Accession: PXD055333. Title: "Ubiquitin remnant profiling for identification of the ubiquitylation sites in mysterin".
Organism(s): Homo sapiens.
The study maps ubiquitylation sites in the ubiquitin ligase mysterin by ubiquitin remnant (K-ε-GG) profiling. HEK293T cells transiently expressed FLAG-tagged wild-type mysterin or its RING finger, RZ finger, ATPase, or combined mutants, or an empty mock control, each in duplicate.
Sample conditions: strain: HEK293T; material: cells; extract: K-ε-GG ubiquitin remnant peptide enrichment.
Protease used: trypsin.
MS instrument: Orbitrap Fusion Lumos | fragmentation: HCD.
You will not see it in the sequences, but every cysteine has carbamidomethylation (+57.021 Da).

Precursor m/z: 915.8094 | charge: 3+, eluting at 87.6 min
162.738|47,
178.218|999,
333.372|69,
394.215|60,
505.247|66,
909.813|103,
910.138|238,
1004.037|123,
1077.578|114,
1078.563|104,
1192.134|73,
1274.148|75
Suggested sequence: QAYTQFGGK[+114.0429]RPFGVSLLYIGWDK (tentative, 60%)
Peak annotations:
  505.247 y4
  909.813 p-H2O+++
  910.138 p-NH3+++
  1004.037 y17++
  1077.578 y18++
  1192.134 y20++